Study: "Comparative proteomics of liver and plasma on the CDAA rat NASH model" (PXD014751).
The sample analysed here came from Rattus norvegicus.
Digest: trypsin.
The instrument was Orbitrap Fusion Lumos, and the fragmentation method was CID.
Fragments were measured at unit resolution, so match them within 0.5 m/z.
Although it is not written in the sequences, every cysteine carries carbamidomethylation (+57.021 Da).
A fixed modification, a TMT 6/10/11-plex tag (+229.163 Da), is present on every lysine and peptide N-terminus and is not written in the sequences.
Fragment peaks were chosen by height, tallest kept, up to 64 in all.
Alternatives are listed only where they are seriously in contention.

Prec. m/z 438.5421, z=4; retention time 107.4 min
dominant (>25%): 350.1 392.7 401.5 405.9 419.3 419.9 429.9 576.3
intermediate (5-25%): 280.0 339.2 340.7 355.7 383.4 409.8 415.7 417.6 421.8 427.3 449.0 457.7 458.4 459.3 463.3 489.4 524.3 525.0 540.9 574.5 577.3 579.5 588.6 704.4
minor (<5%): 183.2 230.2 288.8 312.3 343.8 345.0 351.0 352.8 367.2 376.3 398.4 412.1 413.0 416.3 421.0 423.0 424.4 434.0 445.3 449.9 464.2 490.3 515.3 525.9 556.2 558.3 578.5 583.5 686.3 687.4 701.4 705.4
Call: HLKPLQSKL, 99%
Mods: only the fixed ones | Calculated monoisotopic mass: 1750.1438 Da | Matched intensity: 44% | Bonds covered: 6 of 8 | From protein: Peroxisomal acyl-coenzyme A oxidase 1 (Acox1, P07872) | Protein positions: 653-661 | Organism: Rattus norvegicus | Neutral mass: 1750.139 Da | Stretches of unproven order: L2-K3, P4-L5
What each peak is: 489.4 y2, 576.3 y3, 704.4 y4, 457.7 y6++, 367.2 b1, 419.3 b3++, 524.3 b5++, 350.1 b5+++, 588.6 b6++, 392.7 b6+++, 421.8 b7+++, 540.9 b8+++, 339.2 a1, 490.3 y2 13C, 577.3 y3 13C, 705.4 y4 13C